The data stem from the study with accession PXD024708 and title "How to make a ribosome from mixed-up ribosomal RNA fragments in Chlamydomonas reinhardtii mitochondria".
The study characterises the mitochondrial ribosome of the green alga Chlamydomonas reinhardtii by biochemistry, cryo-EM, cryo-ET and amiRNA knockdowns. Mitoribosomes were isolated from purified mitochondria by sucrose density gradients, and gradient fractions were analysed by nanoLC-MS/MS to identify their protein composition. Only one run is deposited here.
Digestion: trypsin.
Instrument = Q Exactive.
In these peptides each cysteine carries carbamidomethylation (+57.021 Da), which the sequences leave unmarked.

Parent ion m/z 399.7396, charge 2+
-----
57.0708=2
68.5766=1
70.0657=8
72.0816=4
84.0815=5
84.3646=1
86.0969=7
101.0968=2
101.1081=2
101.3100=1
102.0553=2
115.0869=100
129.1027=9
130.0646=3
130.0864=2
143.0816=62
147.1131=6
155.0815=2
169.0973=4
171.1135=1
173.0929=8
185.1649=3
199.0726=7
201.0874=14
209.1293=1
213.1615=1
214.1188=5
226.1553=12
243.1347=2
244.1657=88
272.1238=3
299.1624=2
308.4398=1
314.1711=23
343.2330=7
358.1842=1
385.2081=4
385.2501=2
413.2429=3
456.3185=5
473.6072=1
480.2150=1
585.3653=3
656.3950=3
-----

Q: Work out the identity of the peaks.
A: 70.07 -> imm P, 72.08 -> imm V, 84.08 -> imm K-NH3, 86.10 -> imm L/I, 101.11 -> imm K, 102.06 -> imm E, 115.09 -> a2, 129.10 -> y1-H2O, 130.09 -> y1-NH3, 143.08 -> b2, 147.11 -> y1, 173.09 -> int. AE-CO, 185.16 -> int. LV-CO, 201.09 -> int. AE, 213.16 -> int. LV, 214.12 -> b3, 226.16 -> y2-H2O, 243.13 -> int. EL, 244.17 -> y2, 272.12 -> int. AAE, 314.17 -> int. AEL, 343.23 -> y3, 385.21 -> int. AAEL, 413.24 -> int. AELV, 456.32 -> y4, 585.37 -> y5, 656.40 -> y6

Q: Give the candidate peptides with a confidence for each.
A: AAAELVPK, confident, 99%

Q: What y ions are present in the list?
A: y1, y2, y3, y4, y5 and y6.

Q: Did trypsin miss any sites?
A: No missed cleavages.

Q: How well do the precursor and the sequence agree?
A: The m/z calculates to 399.7396, so the error is -0.1 ppm.